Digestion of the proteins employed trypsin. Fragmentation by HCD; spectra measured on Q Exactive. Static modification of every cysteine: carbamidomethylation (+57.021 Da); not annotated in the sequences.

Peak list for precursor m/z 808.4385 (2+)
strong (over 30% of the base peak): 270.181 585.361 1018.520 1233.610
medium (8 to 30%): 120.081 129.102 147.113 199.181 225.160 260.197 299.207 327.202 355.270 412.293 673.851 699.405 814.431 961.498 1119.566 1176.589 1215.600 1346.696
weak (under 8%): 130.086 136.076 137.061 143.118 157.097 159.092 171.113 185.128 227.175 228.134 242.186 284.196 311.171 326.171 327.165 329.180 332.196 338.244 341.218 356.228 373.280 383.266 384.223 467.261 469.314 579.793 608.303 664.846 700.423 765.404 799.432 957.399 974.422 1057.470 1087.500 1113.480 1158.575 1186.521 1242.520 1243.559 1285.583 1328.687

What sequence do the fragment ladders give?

Precursor m/z = 808.4385, charge = 2+, neutral mass = 1614.862 Da.

y ladder (C-terminus first), start = water + proton (19.018):
y1 147.113: +128.095 = K
y2 260.197: +113.084 = L/I
y3 373.280: +113.083 = L/I
y5 585.361: +212.081 = maybe D + P; order not shown
y6 699.405: +114.044 = N
y7 814.431: +115.026 = D
y8 961.498: +147.067 = F
y9 1018.520: +57.022 = G
y10 1119.566: +101.046 = T
y11 1176.589: +57.023 = G
y12 1233.610: +57.021 = G
y13 1346.696: +113.086 = L/I
Gap from the last y ion to MH+: 269.17 = maybe L/I + R; order not shown

From the N-terminus, the b series, with one proton (1.007) as its origin:
b? 157.097: +156.090 = maybe R, or G + V; order not shown
b? 270.181: +113.084 = L/I
b? 383.266: +113.085 = L/I

Putting the steps together: (156.090 Da)LLGGTGFDN(212.081 Da)LLK. This is not a full sequence. I and L are not distinguished.

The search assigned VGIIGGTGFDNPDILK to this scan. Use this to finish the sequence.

156.090 = VG (calculated 156.090)
212.081 = PD (calculated 212.080)
Calculated mass 1614.862 Da; observed 1614.862 Da.

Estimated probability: 0.99
Fragment assignments:
1233.610,y12
270.181,b3
1018.520,y9
585.361,y5
1176.589,y11
1346.696,y13
355.270,y3-H2O
699.405,y6
1119.566,y10
814.431,y7
260.197,y2
199.181,internal II-CO
1215.600,y12-H2O
673.851,y13^2
961.498,y8
129.102,a2
147.113,y1
120.081,imm. F
664.846,y13-H2O^2
157.097,b2
242.186,a3
608.303,y12-H2O^2
284.196,internal GII
171.113,internal GI
383.266,b4
373.280,y3
341.218,internal GIIG
143.118,internal GI-CO
326.171,internal PDI
227.175,internal II
130.086,y1-NH3
228.134,internal IGG
329.180,internal IGGT
1158.575,y11-H2O
799.432,p-H2O^2
579.793,y11-H2O^2
1328.687,y13-H2O